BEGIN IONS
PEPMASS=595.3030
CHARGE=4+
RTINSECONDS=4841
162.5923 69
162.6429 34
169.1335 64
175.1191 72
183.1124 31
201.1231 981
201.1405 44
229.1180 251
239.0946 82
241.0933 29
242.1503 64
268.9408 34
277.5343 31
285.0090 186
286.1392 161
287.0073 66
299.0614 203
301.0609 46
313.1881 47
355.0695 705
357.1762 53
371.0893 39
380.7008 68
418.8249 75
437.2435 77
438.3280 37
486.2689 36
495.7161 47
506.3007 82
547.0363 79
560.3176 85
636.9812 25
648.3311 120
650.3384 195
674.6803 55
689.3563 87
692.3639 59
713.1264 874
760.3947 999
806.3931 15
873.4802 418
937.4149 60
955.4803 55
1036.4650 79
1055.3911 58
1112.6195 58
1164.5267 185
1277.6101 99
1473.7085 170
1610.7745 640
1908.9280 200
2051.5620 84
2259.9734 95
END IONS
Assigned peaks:
- y1, 175.1191
- a2, 201.1231
- b2, 229.1180
- internal-LGA, 242.1503
- b3, 286.1392
- internal-IAQ, 313.1881
- b4, 357.1762
- y6^2, 380.7008
- y7^2, 437.2435
- y4, 560.3176
- y17^3, 636.9812
- y18^3, 674.6803
- y5, 689.3563
- y6, 760.3947
- y7, 873.4802
- b13, 1277.6101
- y13, 1473.7085
- y14, 1610.7745
- y17, 1908.9280
Candidate: DLGAIAQVHAEN(+0.98)GDIIAEEQKR
Estimated confidence: probable, 85%
Other contenders: anything else (outside chance, 15%)
Modified residues: deamidation on N12 | Elemental formula: C100H164N30O37 | Mass error: -1.9 ppm | Neutral mass: 2377.183 Da

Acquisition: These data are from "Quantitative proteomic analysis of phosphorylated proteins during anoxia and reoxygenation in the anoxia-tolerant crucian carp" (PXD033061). The sample material stems from Carassius carassius. Recorded for this sample: material: brain; extract: phosphopeptides (TiO2 enrichment). For digestion, trypsin was used. Which instrument? Q Exactive.